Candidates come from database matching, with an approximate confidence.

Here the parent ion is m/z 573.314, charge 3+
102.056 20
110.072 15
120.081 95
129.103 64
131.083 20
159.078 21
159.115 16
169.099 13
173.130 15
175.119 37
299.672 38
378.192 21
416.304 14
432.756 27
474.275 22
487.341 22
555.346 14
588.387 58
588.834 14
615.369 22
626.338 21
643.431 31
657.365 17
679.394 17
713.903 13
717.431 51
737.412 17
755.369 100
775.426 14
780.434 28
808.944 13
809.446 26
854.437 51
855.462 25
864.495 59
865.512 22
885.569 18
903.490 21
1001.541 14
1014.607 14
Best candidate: TGSDETLEEIGKLAVR, high
Bonds covered: 7 of 15 | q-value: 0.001 | Species: Acididesulfobacillus acetoxydans | Observed mass: 1716.920 Da
Peak annotations:
102.056 20 E immonium
110.072 15 ?
120.081 95 ?
129.103 64 ?
131.083 20 a2
159.078 21 b2
159.115 16 ?
169.099 13 ?
173.130 15 ?
175.119 37 y1
299.672 38 ?
378.192 21 ?
416.304 14 ?
432.756 27 ?
474.275 22 ?
487.341 22 ?
555.346 14 y10-H2O(2+)
588.387 58 ?
588.834 14 ?
615.369 22 ?
626.338 21 ?
643.431 31 y6
657.365 17 ?
679.394 17 y12(2+)
713.903 13 ?
717.431 51 ?
737.412 17 ?
755.369 100 ?
775.426 14 ?
780.434 28 y14(2+)
808.944 13 y15(2+)
809.446 26 ?
854.437 51 ?
855.462 25 ?
864.495 59 ?
865.512 22 ?
885.569 18 y8
903.490 21 ?
1001.541 14 ?
1014.607 14 y9

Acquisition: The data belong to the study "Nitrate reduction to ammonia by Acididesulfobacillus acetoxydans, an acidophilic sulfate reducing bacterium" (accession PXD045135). Taxon: Acididesulfobacillus acetoxydans. Sample details: strain: DSM 29876; material: cells; medium: anoxic basal medium with glycerol and yeast extract; time: mid-exponential phase; treatment: nitrate as electron acceptor (20 mM nitrate). Proteolysis: trypsin. These are HCD spectra acquired on Orbitrap Exploris 480.